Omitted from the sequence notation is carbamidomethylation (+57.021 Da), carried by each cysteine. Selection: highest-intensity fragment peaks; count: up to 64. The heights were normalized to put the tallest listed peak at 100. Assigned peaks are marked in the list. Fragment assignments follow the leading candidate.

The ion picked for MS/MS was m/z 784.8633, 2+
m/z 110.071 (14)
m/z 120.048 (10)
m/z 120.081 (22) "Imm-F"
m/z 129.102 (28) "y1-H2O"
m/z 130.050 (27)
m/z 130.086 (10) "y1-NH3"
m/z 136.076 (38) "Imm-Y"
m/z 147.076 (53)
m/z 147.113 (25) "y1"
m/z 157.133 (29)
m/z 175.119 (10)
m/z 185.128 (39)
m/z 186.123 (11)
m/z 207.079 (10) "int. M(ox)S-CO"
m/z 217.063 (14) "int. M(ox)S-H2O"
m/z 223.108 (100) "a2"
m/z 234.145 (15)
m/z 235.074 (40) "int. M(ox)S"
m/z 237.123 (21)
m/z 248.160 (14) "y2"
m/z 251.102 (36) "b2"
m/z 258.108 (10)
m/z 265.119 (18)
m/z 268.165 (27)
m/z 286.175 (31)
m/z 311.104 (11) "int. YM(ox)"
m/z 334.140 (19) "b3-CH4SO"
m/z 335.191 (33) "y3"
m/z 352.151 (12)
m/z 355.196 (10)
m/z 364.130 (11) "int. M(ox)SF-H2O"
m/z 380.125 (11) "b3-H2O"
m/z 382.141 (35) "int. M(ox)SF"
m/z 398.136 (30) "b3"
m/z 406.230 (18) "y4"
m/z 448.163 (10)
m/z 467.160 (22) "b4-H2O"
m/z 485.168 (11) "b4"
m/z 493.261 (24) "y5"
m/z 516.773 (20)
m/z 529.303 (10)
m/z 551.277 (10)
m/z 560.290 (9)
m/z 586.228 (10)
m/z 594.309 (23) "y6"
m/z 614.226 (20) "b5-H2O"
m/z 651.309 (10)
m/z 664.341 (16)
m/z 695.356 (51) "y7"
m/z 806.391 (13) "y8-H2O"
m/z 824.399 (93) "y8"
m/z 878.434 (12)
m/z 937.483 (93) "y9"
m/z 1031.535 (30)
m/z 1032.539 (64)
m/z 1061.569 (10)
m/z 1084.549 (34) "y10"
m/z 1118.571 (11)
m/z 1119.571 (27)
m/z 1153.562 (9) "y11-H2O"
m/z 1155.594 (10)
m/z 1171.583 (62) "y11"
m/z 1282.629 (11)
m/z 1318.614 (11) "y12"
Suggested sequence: SYM(ox)SFIETTSASTK
P(correct): 99%
Modified residues: oxidation on M3
Molecular formula: C67H105N15O26S
Calculated monoisotopic mass: 1567.7076 Da
Intensity explained: 62%
Backbone bonds with an ion: 12 of 13
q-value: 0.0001
Measured neutral mass: 1567.712 Da
Order not shown by the fragments: S1-Y2

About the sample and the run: This sample is of Arabidopsis thaliana origin. Conditions of this sample: material: anthers; time: flower stage 12-15; genotype: wild type; extract: anti-FLAG immunoprecipitation. Digestion enzyme: trypsin. Instrument: LTQ (fragmentation by HCD).